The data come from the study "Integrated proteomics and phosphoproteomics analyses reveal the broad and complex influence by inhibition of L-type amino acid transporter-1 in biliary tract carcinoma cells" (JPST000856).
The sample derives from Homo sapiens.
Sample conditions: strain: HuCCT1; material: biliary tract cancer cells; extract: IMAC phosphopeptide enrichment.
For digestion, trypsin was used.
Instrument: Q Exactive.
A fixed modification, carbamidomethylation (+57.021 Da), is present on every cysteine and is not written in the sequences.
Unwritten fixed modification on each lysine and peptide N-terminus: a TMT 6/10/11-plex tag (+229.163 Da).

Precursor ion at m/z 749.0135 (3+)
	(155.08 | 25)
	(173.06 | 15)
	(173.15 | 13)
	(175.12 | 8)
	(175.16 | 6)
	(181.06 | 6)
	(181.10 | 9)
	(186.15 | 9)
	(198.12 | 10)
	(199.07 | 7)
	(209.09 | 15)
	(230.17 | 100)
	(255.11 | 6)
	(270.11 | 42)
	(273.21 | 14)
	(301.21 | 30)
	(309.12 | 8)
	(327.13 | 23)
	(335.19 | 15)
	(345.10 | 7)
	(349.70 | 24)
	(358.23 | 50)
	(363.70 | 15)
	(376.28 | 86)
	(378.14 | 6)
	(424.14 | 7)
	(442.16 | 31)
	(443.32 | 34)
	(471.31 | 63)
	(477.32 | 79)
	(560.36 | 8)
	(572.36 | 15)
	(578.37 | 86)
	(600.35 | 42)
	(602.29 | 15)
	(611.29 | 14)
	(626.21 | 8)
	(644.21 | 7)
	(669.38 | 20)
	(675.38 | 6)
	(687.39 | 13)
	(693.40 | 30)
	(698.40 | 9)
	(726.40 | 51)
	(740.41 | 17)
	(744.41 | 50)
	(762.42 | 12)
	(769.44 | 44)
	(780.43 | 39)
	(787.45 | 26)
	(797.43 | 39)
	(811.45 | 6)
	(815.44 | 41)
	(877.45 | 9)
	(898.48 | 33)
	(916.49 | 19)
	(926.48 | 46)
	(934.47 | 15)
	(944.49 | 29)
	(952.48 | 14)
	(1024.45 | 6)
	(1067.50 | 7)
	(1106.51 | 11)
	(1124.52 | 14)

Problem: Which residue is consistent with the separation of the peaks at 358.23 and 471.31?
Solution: Difference 113.08, in line with leucine or isoleucine (L/I) (residue mass 113.08).

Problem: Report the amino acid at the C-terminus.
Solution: K, lysine.

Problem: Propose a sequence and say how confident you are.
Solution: AGLES[+79.9663]GAEPGDGDSDTTK
How sure: 95%

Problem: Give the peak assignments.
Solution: {"y1": 376.28, "y2": 477.32, "y3": 578.37, "y4": 693.40, "y5": 780.43, "y7": 952.48, "y8": 1067.50, "y9": 1124.52, "y10^2": 611.29, "b1": 301.21, "b2": 358.23, "b3": 471.31, "b4": 600.35, "b8": 1024.45, "y3-18": 560.36, "y4-18": 675.38, "y5-18": 762.42, "y6-18": 877.45, "y7-18": 934.47, "y9-18": 1106.51, "y10-18^2": 602.29, "b5-98": 669.38, "b6-98": 726.40, "b7-98": 797.43, "b8-98": 926.48, "a1": 273.21, "a3": 443.32, "a4": 572.36, "internal PG": 155.08, "internal GD": 173.06, "internal PGD": 270.11, "internal PGDG": 327.13, "internal GDGD": 345.10, "internal PGDGD": 442.16, "intact tag": 230.17}

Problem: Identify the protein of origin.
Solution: H/ACA ribonucleoprotein complex subunit DKC1 (DKC1, O60832), residues 481 to 498.

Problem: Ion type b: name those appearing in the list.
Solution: b1, b2, b3, b4 and b8.